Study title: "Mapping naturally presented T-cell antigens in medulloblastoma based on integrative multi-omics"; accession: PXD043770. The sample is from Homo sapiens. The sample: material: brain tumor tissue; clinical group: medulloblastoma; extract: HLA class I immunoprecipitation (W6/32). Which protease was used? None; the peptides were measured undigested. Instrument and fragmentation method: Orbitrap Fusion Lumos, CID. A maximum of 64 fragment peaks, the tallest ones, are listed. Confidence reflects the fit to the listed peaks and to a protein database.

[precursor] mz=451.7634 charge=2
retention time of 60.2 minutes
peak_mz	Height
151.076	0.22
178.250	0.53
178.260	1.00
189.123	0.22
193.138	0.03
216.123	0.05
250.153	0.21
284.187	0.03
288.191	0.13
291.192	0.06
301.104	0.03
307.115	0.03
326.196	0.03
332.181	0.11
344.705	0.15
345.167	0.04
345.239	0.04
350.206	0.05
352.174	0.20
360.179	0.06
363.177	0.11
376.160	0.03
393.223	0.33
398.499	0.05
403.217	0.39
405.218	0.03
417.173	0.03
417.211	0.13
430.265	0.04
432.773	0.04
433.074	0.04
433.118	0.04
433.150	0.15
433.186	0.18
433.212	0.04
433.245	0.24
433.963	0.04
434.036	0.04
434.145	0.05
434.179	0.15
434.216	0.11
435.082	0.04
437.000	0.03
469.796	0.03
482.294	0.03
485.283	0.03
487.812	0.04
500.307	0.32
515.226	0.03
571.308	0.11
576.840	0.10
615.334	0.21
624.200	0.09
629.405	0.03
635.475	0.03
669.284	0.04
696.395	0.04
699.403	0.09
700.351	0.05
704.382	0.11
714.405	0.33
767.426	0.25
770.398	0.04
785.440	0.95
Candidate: VVTSLDVAV [99%]
Share of listed intensity explained: 35%
Bonds covered: 5 of 8
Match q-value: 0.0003
Protein: GPI-anchor transamidase component GPAA1 (GPAA1, O43292)
Protein positions: 231-239
Order not shown by the fragments: T3-L5
Ions assigned:
| m/z | ion |
|---|---|
| 189.123 | y2 |
| 288.191 | y3 |
| 403.217 | y4 |
| 482.294 | b5-H2O |
| 500.307 | b5 |
| 615.334 | b6 |
| 696.395 | b7-H2O |
| 704.382 | y7 |
| 714.405 | b7 |
| 767.426 | b8-H2O |
| 785.440 | b8 |